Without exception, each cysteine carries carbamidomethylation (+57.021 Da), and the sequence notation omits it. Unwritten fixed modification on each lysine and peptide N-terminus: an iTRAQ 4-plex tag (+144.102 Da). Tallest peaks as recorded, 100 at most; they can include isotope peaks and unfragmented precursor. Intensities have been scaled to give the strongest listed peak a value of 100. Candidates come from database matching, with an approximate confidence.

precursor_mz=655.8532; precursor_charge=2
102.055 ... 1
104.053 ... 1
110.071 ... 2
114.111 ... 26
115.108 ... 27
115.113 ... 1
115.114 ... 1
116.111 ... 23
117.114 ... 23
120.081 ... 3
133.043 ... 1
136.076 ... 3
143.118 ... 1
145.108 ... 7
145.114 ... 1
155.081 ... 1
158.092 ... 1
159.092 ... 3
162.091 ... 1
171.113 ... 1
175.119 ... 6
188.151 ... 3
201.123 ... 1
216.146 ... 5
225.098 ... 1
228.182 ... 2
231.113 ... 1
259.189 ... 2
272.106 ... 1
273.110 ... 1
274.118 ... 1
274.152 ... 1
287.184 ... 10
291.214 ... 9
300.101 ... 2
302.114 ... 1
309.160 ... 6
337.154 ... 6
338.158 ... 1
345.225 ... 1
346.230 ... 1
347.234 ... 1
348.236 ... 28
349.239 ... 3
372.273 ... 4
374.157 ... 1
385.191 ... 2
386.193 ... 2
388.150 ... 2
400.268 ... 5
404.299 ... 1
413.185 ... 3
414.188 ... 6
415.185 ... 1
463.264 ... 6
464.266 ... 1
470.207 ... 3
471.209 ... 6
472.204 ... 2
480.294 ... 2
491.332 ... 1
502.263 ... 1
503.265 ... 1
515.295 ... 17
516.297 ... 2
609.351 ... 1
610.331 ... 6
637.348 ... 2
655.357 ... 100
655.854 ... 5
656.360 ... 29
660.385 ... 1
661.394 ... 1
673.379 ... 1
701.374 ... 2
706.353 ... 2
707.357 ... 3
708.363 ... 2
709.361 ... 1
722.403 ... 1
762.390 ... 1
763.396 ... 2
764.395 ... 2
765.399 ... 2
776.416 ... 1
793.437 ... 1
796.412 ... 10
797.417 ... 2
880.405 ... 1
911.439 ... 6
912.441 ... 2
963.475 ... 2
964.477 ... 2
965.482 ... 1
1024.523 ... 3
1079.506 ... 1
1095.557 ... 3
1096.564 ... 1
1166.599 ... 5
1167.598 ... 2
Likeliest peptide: AAIDWFDGK
Est. probability: 0.99
Runners-up: nothing close
Modified residues: only the fixed ones; Formula: C56[13C]6H91N13[15N]2O16; Calculated mass: 1309.6910 Da; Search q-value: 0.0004; Neutral mass: 1309.692 Da; Order not fixed by the main ion series: none
Peak assignments:
* 114.111 = reporter ion
* 115.108 = reporter ion
* 115.113 = reporter ion
* 115.114 = reporter ion
* 116.111 = reporter ion
* 117.114 = reporter ion
* 120.081 = F immonium
* 145.108 = tag ion
* 159.092 = W immonium
* 188.151 = a1+
* 216.146 = b1+
* 259.189 = a2+
* 274.118 = DW-CO internal
* 287.184 = b2+
* 291.214 = y1+
* 302.114 = DW internal
* 348.236 = y2+
* 349.239 = y2+ iso1
* 372.273 = a3+
* 400.268 = b3+
* 463.264 = y3+
* 464.266 = y3+ iso1
* 515.295 = b4+
* 516.297 = b4+ iso1
* 610.331 = y4+
* 655.854 = p++
* 673.379 = a5+
* 701.374 = b5+
* 796.412 = y5+
* 797.417 = y5+ iso1
* 911.439 = y6+
* 912.441 = y6+ iso1
* 963.475 = b7+
* 1024.523 = y7+
* 1095.557 = y8+
* 1096.564 = y8+ iso1

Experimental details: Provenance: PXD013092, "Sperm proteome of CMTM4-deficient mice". In terms of species, the sample is from Mus musculus. Recorded for this sample: material: sperm; itraq mix: Cmtm4 knockout and wild type. Protease: trypsin. Measured on Q Exactive.